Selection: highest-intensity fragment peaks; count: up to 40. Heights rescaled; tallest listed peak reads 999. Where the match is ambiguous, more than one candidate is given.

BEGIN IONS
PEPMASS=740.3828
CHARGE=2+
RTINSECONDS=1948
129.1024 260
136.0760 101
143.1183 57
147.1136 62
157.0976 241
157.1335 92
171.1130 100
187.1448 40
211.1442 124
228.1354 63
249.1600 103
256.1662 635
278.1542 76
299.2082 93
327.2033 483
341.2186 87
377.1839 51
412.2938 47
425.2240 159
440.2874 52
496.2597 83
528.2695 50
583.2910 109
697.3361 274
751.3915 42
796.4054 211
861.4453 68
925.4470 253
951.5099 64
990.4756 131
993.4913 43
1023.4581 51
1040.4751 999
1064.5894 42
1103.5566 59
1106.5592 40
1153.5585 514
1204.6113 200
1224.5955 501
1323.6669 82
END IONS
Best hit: GVVAIDEVNSAFMK
Est. probability: 99%
Mods: none; Monoisotopic mass: 1478.7439 Da; Mass error: +4.8 ppm; Matched intensity: 78%; Backbone bonds with an ion: 12 of 13; Source protein: Methyl-accepting chemotaxis protein (MMP0413, Q6M058); Position in protein: 630-643; Species: Methanococcus maripaludis; Order not shown by the fragments: G1-V2
Peak labels: 129.10 a2, 143.12 int. VA-CO, 147.11 y1, 157.10 b2, 171.11 int. VA, 256.17 b3, 278.15 y2, 299.21 a4, 327.20 b4, 412.29 a5, 425.22 y3, 440.29 b5, 496.26 y4, 583.29 y5, 697.34 y6, 796.41 y7, 925.45 y8, 1040.48 y9, 1153.56 y10, 1224.60 y11, 1323.67 y12

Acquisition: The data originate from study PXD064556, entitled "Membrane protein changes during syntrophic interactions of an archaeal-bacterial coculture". The study's record names Nitratidesulfovibrio vulgaris str. Hildenborough and Methanococcus maripaludis S2. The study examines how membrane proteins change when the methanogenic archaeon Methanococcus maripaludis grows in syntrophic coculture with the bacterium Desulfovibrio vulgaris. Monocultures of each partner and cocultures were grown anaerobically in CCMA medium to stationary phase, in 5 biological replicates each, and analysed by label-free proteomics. Sample details: treatment: monoculture; material: whole cells; medium: CCMA medium, anaerobic, 37 °C; time: stationary phase. Enzyme used for proteolysis: trypsin. MS instrument: Orbitrap Exploris 480 | fragmentation: HCD.